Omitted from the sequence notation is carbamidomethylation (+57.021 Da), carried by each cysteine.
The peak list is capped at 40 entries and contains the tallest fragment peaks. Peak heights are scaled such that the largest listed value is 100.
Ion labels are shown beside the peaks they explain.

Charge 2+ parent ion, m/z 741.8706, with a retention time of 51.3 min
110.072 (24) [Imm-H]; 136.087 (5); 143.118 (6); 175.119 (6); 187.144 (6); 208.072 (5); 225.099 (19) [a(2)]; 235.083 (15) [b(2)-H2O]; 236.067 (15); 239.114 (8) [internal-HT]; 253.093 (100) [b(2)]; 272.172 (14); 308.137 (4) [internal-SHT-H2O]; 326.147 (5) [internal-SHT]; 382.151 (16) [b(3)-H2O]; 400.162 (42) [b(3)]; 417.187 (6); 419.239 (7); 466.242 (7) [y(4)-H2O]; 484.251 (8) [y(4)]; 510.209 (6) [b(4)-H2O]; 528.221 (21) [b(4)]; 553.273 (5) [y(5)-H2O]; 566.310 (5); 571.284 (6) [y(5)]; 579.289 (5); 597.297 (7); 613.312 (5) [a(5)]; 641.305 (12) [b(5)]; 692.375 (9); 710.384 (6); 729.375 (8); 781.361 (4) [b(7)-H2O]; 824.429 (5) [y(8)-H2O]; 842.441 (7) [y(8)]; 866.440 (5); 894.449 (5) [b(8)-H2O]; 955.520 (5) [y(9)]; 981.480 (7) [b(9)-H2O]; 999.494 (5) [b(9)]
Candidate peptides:
- DHFQLGTLSHTLN, firm
Monoisotopic mass: 1481.7263 Da | From protein: AP-3 complex subunit beta-1 (AP3B1, O00203) | Residues: 615-627 | Taxon: Homo sapiens | Observed mass: 1481.727 Da | Order taken from the database: D1-H2, G6-L8, H10-N13

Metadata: The sample was obtained from Homo sapiens. The method of fragmentation was HCD.